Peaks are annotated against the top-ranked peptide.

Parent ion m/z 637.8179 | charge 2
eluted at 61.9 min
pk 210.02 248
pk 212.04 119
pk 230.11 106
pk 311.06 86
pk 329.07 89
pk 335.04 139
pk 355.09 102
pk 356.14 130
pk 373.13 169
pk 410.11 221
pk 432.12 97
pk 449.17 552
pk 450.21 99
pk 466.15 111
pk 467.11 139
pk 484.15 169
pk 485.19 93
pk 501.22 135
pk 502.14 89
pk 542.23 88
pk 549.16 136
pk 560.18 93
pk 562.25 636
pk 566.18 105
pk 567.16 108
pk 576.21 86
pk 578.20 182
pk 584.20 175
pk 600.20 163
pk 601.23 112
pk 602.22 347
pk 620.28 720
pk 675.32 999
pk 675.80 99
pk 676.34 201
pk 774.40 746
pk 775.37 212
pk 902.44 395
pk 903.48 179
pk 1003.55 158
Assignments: y2 = 335.04; y3 = 449.17; y4 = 562.25; y5 = 675.32; y6 = 774.40; y7 = 902.44; y8 = 1003.55; b3 = 373.13; b4 = 501.22; b5 = 600.20; y3-NH3 = 432.12; b3-H2O = 355.09; b3-NH3 = 356.14; b4-NH3 = 484.15; y3 iso1 = 450.21; y6 iso1 = 775.37; y7 iso1 = 903.48
Possible sequences:
- [+43.0058]-NNTQVLINC[+57.0215]R, probability 0.85
Modified residues: carbamylation on the N-terminus and carbamidomethylation on C9
Mass error: +1.2 ppm
Share of listed intensity explained: 58%
Bonds covered: 7 of 9
Protein: Small nuclear ribonucleoprotein Sm D2 (SNRPD2, P62316)
Position in protein: 38-47
Organism: Homo sapiens
Measured neutral mass: 1273.621 Da
Order not shown by the fragments: N1-N2, C9-R10

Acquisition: The biological material was derived from Homo sapiens. Protease: trypsin. Instrument = Orbitrap Fusion Lumos; fragmentation = HCD. Expect fragment mass errors of up to 0.5 m/z.